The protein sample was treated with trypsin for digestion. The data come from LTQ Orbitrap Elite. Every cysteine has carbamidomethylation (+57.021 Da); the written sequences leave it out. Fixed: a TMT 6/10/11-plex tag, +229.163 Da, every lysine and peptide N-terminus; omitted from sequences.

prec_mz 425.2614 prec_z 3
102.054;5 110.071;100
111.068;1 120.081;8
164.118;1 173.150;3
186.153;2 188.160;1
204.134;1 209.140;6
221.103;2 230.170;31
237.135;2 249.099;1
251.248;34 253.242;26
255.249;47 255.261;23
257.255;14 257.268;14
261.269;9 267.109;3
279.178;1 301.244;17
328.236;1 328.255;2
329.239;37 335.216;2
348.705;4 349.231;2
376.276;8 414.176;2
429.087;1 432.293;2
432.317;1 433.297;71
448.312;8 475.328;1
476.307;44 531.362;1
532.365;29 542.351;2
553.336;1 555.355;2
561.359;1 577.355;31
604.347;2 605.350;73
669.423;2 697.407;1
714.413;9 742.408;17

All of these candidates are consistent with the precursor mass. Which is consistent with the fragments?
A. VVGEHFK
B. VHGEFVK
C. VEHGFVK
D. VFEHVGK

D, i.e. VFEHVGK. Count of matched b and y ions: 2 for A, 2 for B, 2 for C and 9 for D.

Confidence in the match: 0.99
Ion assignments: 376.276 [y1] | 433.297 [y2] | 532.365 [y3] | 669.423 [y4] | 335.216 [y4++] | 329.239 [b1] | 476.307 [b2] | 605.350 [b3] | 742.408 [b4] | 301.244 [a1] | 448.312 [a2] | 577.355 [a3] | 714.413 [a4] | 209.140 [internal HV-CO] | 237.135 [internal HV] | 249.099 [internal EH-H2O] | 267.109 [internal EH] | 414.176 [internal FEH] | 102.054 [imm E] | 110.071 [imm H] | 120.081 [imm F] | 230.170 [whole tag]